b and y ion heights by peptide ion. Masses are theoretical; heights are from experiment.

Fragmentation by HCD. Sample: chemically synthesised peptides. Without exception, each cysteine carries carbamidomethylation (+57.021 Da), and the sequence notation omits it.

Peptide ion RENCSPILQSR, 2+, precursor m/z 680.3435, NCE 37
pk 175.119 100 [y1]
pk 262.151 19 [y2]
pk 286.151 19 [b2]
pk 324.132 16 [b5(2+)]
pk 372.658 15 [b6(2+)]
pk 390.210 7 [y3]
pk 400.194 8 [b3]
pk 503.294 25 [y4]
pk 560.225 8 [b4]
pk 647.257 58 [b5]
pk 713.430 56 [y6]
pk 800.462 32 [y7]
pk 857.393 100 [b7]
pk 960.493 25 [y8]
pk 970.477 74 [b8]
pk 1074.536 49 [y9]
pk 1098.536 18 [b9]
pk 1185.568 17 [b10]
pk 1203.579 44 [y10]

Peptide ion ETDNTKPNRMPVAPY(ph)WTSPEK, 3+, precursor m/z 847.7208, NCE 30
pk 147.113 14 [y1]
pk 187.108 2 [y3(2+)]
pk 231.098 4 [b2]
pk 276.155 5 [y2]
pk 346.124 5 [b3]
pk 373.208 54 [y3]
pk 460.167 4 [b4]
pk 460.240 17 [y4]
pk 528.757 5 [b9(2+)]
pk 544.228 46 [y8(2+)]
pk 561.215 15 [b5]
pk 561.288 6 [y5]
pk 579.747 17 [y9(2+)]
pk 594.277 12 [b10(2+)]
pk 642.804 5 [b11(2+)]
pk 677.808 6 [y11(2+)]
pk 689.310 6 [b6]
pk 692.338 35 [b12(2+)]
pk 727.856 59 [b13(2+)]
pk 747.367 6 [y6]
pk 926.926 100 [y15(2+)]
pk 990.397 3 [y7]
pk 990.974 17 [y16(2+)]
pk 1041.498 13 [y17(2+)]
pk 1087.450 83 [y8]
pk 1098.519 6 [y18(2+)]
pk 1156.032 5 [y19(2+)]
pk 1158.487 35 [y9]
pk 1187.547 5 [b10]
pk 1354.608 11 [y11]
pk 1383.669 5 [b12]
pk 1454.706 10 [b13]

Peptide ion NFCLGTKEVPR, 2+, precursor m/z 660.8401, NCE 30
pk 175.119 23 [y1]
pk 262.119 26 [b2]
pk 272.172 24 [y2]
pk 371.240 23 [y3]
pk 422.149 49 [b3]
pk 450.269 10 [y8(2+)]
pk 500.283 17 [y4]
pk 530.284 77 [y9(2+)]
pk 535.233 3 [b4]
pk 603.819 31 [y10(2+)]
pk 628.378 13 [y5]
pk 729.425 17 [y6]
pk 786.447 100 [y7]
pk 899.531 63 [y8]
pk 950.440 4 [b8]
pk 1049.508 8 [b9]
pk 1059.562 72 [y9]

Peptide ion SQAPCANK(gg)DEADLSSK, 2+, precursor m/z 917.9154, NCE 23
pk 216.098 10 [b2]
pk 234.145 4 [y2]
pk 287.135 11 [b3]
pk 321.177 7 [y3]
pk 434.261 6 [y4]
pk 549.288 2 [y5]
pk 615.255 3 [b6]
pk 729.298 2 [b7]
pk 749.368 4 [y7]
pk 774.852 100 [y13(2+)]
pk 810.370 53 [y14(2+)]
pk 864.395 4 [y8]
pk 1086.463 3 [b9]
pk 1106.532 2 [y9]
pk 1215.506 2 [b10]
pk 1220.575 6 [y10]
pk 1291.612 4 [y11]
pk 1401.570 4 [b12]
pk 1451.643 2 [y12]
pk 1514.654 3 [b13]
pk 1548.696 10 [y13]
pk 1601.686 2 [b14]

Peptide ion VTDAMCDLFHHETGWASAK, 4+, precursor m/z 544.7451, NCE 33
pk 147.113 27 [y1]
pk 201.123 41 [b2]
pk 218.150 18 [y2]
pk 305.182 34 [y3]
pk 316.150 10 [b3]
pk 376.219 25 [y4]
pk 387.187 10 [b4]
pk 493.738 15 [y9(2+)]
pk 518.228 3 [b5]
pk 553.584 5 [y14(3+)]
pk 562.268 35 [y10(2+)]
pk 597.264 10 [y15(3+)]
pk 619.320 18 [y6]
pk 620.943 6 [y16(3+)]
pk 635.802 21 [y11(2+)]
pk 653.610 1 [b17(3+)]
pk 659.286 1 [y17(3+)]
pk 692.344 26 [y12(2+)]
pk 720.367 22 [y7]
pk 749.857 43 [y13(2+)]
pk 779.327 3 [b13(2+)]
pk 793.286 2 [b7]
pk 829.873 100 [y14(2+)]
pk 849.410 27 [y8]
pk 895.393 43 [y15(2+)]
pk 930.911 27 [y16(2+)]
pk 936.396 2 [b16(2+)]
pk 986.469 41 [y9]
pk 988.425 11 [y17(2+)]
pk 1123.528 18 [y10]
pk 1270.596 4 [y11]

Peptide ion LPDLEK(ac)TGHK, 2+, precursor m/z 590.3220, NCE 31
pk 147.113 8 [y1]
pk 211.144 2 [b2]
pk 326.171 12 [b3]
pk 341.193 2 [y3]
pk 442.241 9 [y4]
pk 485.254 4 [y8(2+)]
pk 517.269 1 [b9(2+)]
pk 533.780 100 [y9(2+)]
pk 612.346 12 [y5]
pk 741.389 14 [y6]
pk 854.473 17 [y7]
pk 969.500 34 [y8]
pk 1066.553 17 [y9]

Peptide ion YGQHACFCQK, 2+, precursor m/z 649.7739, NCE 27
pk 147.113 30 [y1]
pk 221.092 14 [b2]
pk 275.171 21 [y2]
pk 349.151 22 [b3]
pk 435.202 28 [y3]
pk 475.702 70 [y7(2+)]
pk 486.210 33 [b4]
pk 512.692 9 [b8(2+)]
pk 539.732 22 [y8(2+)]
pk 557.247 40 [b5]
pk 568.242 88 [y9(2+)]
pk 576.721 14 [b9(2+)]
pk 582.270 21 [y4]
pk 717.277 16 [b6]
pk 742.301 69 [y5]
pk 813.338 100 [y6]
pk 864.346 24 [b7]
pk 950.397 90 [y7]
pk 1024.376 35 [b8]
pk 1152.435 32 [b9]

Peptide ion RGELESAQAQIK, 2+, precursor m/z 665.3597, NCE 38
pk 147.113 65 [y1]
pk 260.197 51 [y2]
pk 336.669 5 [b6(2+)]
pk 343.172 14 [b3]
pk 372.188 7 [b7(2+)]
pk 388.255 4 [y3]
pk 436.217 15 [b8(2+)]
pk 456.257 7 [b4]
pk 459.293 6 [y4]
pk 471.736 8 [b9(2+)]
pk 585.299 38 [b5]
pk 672.331 38 [b6]
pk 743.368 72 [b7]
pk 745.420 5 [y7]
pk 871.427 89 [b8]
pk 942.464 85 [b9]
pk 1070.522 100 [b10]
pk 1183.607 8 [b11]

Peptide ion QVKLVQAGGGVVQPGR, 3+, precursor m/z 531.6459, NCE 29
pk 165.100 1 [y3(2+)]
pk 175.119 5 [y1]
pk 228.134 14 [b2]
pk 232.140 2 [y2]
pk 278.664 9 [y5(2+)]
pk 328.198 2 [y6(2+)]
pk 329.193 51 [y3]
pk 348.724 3 [b6(2+)]
pk 384.242 2 [b7(2+)]
pk 385.219 1 [y8(2+)]
pk 412.753 2 [b8(2+)]
pk 449.249 1 [y10(2+)]
pk 457.252 40 [y4]
pk 469.313 4 [b4]
pk 469.775 13 [b10(2+)]
pk 519.309 4 [b11(2+)]
pk 556.320 100 [y5]
pk 568.382 6 [b5]
pk 655.389 10 [y6]
pk 683.402 5 [y14(2+)]
pk 696.440 5 [b6]
pk 709.909 4 [b15(2+)]
pk 712.410 15 [y7]
pk 767.477 2 [b7]
pk 769.432 24 [y8]
pk 824.499 2 [b8]
pk 826.453 31 [y9]
pk 881.520 1 [b9]
pk 897.490 19 [y10]
pk 938.542 11 [b10]
pk 1037.610 4 [b11]

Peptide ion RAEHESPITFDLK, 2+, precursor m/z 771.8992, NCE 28
pk 147.113 31 [y1]
pk 260.197 83 [y2]
pk 357.188 5 [b3]
pk 375.224 17 [y3]
pk 404.191 9 [b7(2+)]
pk 460.733 11 [b8(2+)]
pk 494.247 4 [b4]
pk 511.257 12 [b9(2+)]
pk 522.292 12 [y4]
pk 623.340 13 [y5]
pk 642.304 100 [b11(2+)]
pk 698.846 11 [b12(2+)]
pk 710.322 23 [b6]
pk 833.477 12 [y7]
pk 920.458 24 [b8]
pk 1021.506 6 [b9]
pk 1283.601 51 [b11]
pk 1396.686 9 [b12]

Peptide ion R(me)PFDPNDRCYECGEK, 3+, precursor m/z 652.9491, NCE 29
pk 147.113 9 [y1]
pk 333.177 4 [y3]
pk 493.208 5 [y4]
pk 506.752 2 [b8(2+)]
pk 530.272 61 [b4]
pk 551.226 6 [y8(2+)]
pk 586.767 1 [b9(2+)]
pk 622.250 1 [y5]
pk 668.299 1 [b10(2+)]
pk 714.288 100 [y11(2+)]
pk 732.820 11 [b11(2+)]
pk 812.835 2 [b12(2+)]
pk 841.346 7 [b13(2+)]
pk 856.395 4 [b7]
pk 893.862 3 [y14(2+)]
pk 905.867 18 [b14(2+)]

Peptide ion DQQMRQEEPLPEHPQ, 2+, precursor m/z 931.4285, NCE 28
pk 147.076 14 [y1]
pk 244.129 100 [y2]
pk 381.188 21 [y3]
pk 571.748 4 [b9(2+)]
pk 607.283 34 [y5]
pk 787.352 4 [b6]
pk 809.868 40 [b13(2+)]
pk 817.420 11 [y7]
pk 858.394 10 [b14(2+)]
pk 873.915 31 [y14(2+)]
pk 916.394 6 [b7]
pk 1045.437 19 [b8]
pk 1255.574 35 [b10]
pk 1481.669 13 [b12]
pk 1618.728 6 [b13]

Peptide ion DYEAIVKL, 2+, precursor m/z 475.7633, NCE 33
pk 132.102 24 [y1]
pk 236.678 2 [y4(2+)]
pk 260.197 100 [y2]
pk 279.098 54 [b2]
pk 359.265 42 [y3]
pk 408.140 32 [b3]
pk 472.349 14 [y4]
pk 479.177 29 [b4]
pk 543.386 45 [y5]
pk 592.261 5 [b5]
pk 672.429 49 [y6]

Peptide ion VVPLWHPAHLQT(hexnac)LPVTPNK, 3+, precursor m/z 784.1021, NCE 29
pk 147.113 8 [y1]
pk 199.144 66 [b2]
pk 296.197 13 [b3]
pk 328.192 6 [y6(2+)]
pk 358.208 72 [y3]
pk 459.256 23 [y4]
pk 639.859 5 [b11(2+)]
pk 655.377 100 [y6]
pk 732.419 13 [b6]
pk 761.417 5 [y12(2+)]
pk 768.461 24 [y7]
pk 809.944 18 [y13(2+)]
pk 829.472 23 [b7]
pk 878.473 15 [y14(2+)]
pk 971.513 22 [y15(2+)]
pk 1028.055 7 [y16(2+)]
pk 1076.581 78 [y17(2+)]
pk 1618.880 8 [y13]